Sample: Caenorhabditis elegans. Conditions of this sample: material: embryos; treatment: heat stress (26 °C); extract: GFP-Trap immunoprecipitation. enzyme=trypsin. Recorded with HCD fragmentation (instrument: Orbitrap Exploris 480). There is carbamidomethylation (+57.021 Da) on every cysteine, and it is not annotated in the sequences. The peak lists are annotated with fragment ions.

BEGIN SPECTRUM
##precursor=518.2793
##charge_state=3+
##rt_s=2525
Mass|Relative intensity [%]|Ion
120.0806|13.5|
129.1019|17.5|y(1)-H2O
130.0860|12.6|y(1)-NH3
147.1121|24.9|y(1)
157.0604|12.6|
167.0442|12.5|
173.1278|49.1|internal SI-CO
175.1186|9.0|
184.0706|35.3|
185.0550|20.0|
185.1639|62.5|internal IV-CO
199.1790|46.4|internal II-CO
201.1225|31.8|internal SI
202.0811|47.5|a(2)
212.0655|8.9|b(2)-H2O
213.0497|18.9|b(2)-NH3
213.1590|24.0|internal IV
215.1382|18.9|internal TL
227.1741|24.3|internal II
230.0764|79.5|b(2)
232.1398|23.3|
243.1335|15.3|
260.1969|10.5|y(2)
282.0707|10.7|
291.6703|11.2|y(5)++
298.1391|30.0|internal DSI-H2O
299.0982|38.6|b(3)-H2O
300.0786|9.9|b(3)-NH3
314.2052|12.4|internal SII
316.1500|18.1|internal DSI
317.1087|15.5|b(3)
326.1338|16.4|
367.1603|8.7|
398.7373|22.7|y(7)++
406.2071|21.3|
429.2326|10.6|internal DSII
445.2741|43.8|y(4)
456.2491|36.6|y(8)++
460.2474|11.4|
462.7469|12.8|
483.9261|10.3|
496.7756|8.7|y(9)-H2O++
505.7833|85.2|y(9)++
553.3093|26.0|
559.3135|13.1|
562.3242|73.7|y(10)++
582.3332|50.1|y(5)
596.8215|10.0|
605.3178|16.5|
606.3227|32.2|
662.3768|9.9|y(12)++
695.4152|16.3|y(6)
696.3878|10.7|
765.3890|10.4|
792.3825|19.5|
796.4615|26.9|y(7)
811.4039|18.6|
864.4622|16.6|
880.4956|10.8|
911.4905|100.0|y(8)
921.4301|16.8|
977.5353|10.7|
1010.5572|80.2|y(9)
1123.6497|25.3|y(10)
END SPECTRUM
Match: NDSIIVDTLHGQLK [high, 90%]
Mods: none; Precursor error: -6.2 ppm; Intensity explained: 73%; Backbone bonds with an ion: 11 of 13; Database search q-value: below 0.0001; Protein match: Ubiquitin carboxyl-terminal hydrolase (usp-4, V6CJY2); Protein positions: 497-510; Taxon: Caenorhabditis elegans; Measured neutral mass: 1551.816 Da